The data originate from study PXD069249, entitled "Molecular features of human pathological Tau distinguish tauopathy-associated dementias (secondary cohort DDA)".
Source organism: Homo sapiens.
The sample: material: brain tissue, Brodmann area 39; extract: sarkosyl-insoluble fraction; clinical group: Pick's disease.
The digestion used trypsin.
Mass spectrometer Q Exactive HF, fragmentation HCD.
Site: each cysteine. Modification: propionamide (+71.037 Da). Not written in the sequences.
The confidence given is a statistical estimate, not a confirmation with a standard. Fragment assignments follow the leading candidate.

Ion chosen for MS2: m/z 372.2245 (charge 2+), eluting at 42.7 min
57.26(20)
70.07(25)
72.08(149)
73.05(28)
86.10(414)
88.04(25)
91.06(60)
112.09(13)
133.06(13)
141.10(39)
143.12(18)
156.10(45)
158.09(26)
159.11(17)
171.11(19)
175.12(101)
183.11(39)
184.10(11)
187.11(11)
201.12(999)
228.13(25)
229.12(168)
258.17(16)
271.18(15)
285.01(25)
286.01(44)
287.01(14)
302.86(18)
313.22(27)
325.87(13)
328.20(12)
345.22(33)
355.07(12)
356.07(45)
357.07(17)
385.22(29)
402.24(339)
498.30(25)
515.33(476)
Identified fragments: 175.12 is y1 +R | 345.22 is y3 +GI | 402.24 is y4 +G | 515.33 is y5 +L | 258.17 is y5^2 | 229.12 is b2 +DI | 158.09 is y1-17 | 271.18 is y2-17 | 328.20 is y3-17 | 385.22 is y4-17 | 498.30 is y5-17 | 88.04 is a1 | 201.12 is a2 | 143.12 is int(LG-28) | 171.11 is int(LG) | 228.13 is int(LGG) | 86.10 is immonium L/I | 112.09 is immonium R-17
Peptide: DILGGIR
Certainty: 0.65
Other possibilities: DILGGLR (prob. 0.30)
These differ only by I and L, which have the same mass.
Precursor neutral mass: 742.434 Da